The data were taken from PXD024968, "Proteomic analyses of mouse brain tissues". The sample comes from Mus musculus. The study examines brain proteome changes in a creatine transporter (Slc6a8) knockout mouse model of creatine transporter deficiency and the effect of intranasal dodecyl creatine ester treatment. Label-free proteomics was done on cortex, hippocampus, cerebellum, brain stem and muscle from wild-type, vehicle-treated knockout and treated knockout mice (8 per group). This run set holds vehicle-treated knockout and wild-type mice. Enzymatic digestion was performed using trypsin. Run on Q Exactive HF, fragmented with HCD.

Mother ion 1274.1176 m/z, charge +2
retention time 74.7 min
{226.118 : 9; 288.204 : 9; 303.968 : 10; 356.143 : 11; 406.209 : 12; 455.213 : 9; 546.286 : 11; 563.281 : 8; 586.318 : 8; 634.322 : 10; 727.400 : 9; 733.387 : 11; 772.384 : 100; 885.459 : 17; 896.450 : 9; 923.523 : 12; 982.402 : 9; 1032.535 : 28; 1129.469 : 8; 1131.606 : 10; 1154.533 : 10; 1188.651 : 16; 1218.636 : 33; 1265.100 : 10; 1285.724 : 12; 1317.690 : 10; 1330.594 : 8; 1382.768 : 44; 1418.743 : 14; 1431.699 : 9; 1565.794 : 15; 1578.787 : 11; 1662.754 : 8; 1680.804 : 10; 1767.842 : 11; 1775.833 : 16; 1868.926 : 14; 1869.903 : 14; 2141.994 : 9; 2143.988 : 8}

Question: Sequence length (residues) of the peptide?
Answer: Residue count: 22.

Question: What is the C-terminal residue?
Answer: R, that is, arginine.

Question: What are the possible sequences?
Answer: NKYGSETSDFTVSVFIPEEELR
Chance of being right: 99%

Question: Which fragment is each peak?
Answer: 288.204 y2 +LR, 546.286 y4 +EE, 772.384 y6 +PE, 885.459 y7 +I, 1032.535 y8 +F, 1131.606 y9 +V, 1218.636 y10 +S, 1317.690 y11 +V, 1418.743 y12 +T, 1565.794 y13 +F, 1680.804 y14 +D, 1767.842 y15 +S, 1868.926 y16 +T, 2141.994 y19 +GSE, 406.209 b3 +NKY, 982.402 b9, 1129.469 b10 +F, 1662.754 b15, 1775.833 b16 +I, 226.118 b2-NH3, 1265.100 precursor-H2O(2+), 356.143 int. PEE

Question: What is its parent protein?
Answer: Myomesin-1 (Myom1, Q62234), residues 1632 to 1653.

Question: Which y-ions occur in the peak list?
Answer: y2, y4, y6, y7, y8, y9, y10, y11, y12, y13, y14, y15, y16 and y19.

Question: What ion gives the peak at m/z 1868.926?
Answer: Peak m/z 1868.926 -> y16: the last 16 residues (TSDFTVSVFIPEEELR), charge 1+.